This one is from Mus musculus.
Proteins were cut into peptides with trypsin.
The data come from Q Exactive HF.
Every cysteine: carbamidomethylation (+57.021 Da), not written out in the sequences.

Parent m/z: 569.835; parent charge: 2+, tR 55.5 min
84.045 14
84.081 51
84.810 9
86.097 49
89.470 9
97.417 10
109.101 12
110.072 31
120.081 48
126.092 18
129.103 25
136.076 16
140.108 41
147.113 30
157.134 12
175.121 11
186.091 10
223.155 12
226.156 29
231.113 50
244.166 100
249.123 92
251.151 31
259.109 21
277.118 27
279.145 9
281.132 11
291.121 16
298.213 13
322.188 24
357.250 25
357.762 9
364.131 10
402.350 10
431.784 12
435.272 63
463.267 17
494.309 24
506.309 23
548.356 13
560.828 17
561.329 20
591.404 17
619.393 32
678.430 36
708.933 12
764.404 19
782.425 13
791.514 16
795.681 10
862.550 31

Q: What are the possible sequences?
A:
  EFALK[Propionyl]HLPK	90%

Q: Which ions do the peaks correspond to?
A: 244.166 is y2 | 249.123 is a2 | 435.272 is internal LK[Propionyl]H | 84.081 is imm(K-NH3) | 86.097 is imm(L/I) | 120.081 is imm(F) | 678.430 is y5 | 251.151 is internal HL | 110.072 is imm(H) | 862.550 is y7 | 147.113 is y1 | 226.156 is y2-H2O | 277.118 is b2 | 357.250 is y3 | 129.103 is y1-H2O | 494.309 is y4 | 322.188 is internal K[Propionyl]H | 506.309 is internal ALK[Propionyl]H | 259.109 is b2-H2O | 561.329 is p-H2O++ isotope | 764.404 is b6-H2O | 560.828 is p-H2O++ | 791.514 is y6 | 84.045 is imm(E-H2O) | 548.356 is internal LK[Propionyl]HL | 782.425 is b6 | 298.213 is internal LK[Propionyl] | 431.784 is y7++ | 223.155 is internal HL-CO